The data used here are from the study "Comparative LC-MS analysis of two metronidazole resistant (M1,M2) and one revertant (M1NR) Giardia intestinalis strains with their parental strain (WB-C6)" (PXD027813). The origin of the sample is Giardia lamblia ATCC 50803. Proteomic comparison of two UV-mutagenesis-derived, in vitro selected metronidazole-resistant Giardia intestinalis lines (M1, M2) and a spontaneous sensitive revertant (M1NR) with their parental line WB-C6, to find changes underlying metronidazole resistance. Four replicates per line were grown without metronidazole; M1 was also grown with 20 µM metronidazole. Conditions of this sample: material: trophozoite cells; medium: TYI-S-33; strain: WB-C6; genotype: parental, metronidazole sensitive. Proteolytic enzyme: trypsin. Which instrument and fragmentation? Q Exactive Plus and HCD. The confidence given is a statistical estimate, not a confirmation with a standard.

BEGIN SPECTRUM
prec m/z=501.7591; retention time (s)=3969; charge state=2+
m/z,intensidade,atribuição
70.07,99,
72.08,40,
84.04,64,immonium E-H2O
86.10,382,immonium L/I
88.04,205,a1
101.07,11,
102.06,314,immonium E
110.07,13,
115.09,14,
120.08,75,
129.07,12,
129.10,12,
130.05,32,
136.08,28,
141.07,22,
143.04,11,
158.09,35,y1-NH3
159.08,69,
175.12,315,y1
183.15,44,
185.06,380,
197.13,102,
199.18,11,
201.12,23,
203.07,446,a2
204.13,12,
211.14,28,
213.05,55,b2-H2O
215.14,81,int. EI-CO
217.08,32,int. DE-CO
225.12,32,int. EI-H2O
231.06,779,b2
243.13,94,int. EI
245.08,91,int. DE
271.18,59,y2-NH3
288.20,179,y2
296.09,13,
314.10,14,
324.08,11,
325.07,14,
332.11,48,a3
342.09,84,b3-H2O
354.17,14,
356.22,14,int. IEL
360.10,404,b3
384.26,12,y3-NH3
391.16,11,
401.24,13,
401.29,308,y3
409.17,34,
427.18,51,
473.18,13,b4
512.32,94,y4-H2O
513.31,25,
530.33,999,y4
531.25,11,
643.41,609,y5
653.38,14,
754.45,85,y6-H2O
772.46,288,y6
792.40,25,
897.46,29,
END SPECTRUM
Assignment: DDEIELLR (confidence 0.99)
PTMs: none; Formula: C42H71N11O17; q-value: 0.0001